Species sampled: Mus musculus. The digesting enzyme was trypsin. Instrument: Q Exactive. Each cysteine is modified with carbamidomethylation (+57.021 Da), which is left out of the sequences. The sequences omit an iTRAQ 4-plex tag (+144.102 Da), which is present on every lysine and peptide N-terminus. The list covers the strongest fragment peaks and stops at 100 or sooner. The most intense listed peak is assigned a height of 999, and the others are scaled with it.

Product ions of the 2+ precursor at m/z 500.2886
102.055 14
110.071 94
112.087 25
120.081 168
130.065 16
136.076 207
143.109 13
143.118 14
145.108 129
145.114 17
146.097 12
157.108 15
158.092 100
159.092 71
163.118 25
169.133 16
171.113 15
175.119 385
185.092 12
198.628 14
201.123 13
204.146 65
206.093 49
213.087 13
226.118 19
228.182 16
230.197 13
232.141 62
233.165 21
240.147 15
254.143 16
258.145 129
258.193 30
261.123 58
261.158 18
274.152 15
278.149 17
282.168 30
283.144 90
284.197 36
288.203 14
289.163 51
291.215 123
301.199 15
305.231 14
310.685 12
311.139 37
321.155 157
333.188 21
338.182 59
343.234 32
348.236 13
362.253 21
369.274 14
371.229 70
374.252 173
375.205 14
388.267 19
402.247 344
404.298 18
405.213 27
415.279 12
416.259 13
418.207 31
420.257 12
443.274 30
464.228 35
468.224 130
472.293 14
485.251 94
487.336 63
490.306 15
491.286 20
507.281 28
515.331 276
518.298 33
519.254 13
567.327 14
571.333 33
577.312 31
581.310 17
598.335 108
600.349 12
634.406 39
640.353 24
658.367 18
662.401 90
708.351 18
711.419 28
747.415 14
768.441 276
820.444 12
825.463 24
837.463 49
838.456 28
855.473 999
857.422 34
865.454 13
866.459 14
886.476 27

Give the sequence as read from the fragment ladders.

Precursor record: m/z 500.2886 | charge 2+ | neutral mass 998.563 Da.

y series, read from the C-terminus, beginning at water plus a proton (19.018):
y1 175.119: +156.101 = R
y2 338.182: +163.063 = Y
y3 485.251: +147.069 = F
y4 598.335: +113.084 = L/I
y5 711.419: +113.084 = L/I
y6 768.441: +57.022 = G
What remains between the final y ion and the whole peptide (MH+)? 231.13 = S with the terminal +144.10

Beginning at a proton (1.007), read the b ions from the N-terminus:
b1 232.141: +231.134 = S with the terminal +144.10
b2 289.163: +57.022 = G
b3 402.247: +113.084 = L/I
b4 515.331: +113.084 = L/I
b5 662.401: +147.070 = F
b6 825.463: +163.062 = Y
Subtract the last b ion from the whole peptide (MH+, less water): 156.10 = R

The peptide matched here is SGLIFYR; its mass is calculated as 998.567 Da. The ladders do not distinguish L from I.

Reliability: almost certain
Assigned peaks:
m/z 112.087: R-NH3 immonium
m/z 120.081: F immonium
m/z 136.076: Y immonium
m/z 143.118: internal-GL-CO
m/z 145.108: tag ion
m/z 157.108: y1-H2O
m/z 158.092: y1-NH3
m/z 171.113: internal-GL
m/z 175.119: y1
m/z 204.146: a1
m/z 232.141: b1
m/z 233.165: internal-IF-CO
m/z 261.158: internal-IF
m/z 283.144: internal-FY-CO
m/z 284.197: internal-GLI
m/z 289.163: b2
m/z 311.139: internal-FY
m/z 321.155: y2-NH3
m/z 338.182: y2
m/z 374.252: a3
m/z 402.247: b3
m/z 468.224: y3-NH3
m/z 485.251: y3
m/z 487.336: a4
m/z 491.286: parent-H2O(2+)
m/z 515.331: b4
m/z 581.310: y4-NH3
m/z 598.335: y4
m/z 634.406: a5
m/z 662.401: b5
m/z 711.419: y5
m/z 768.441: y6
m/z 825.463: b6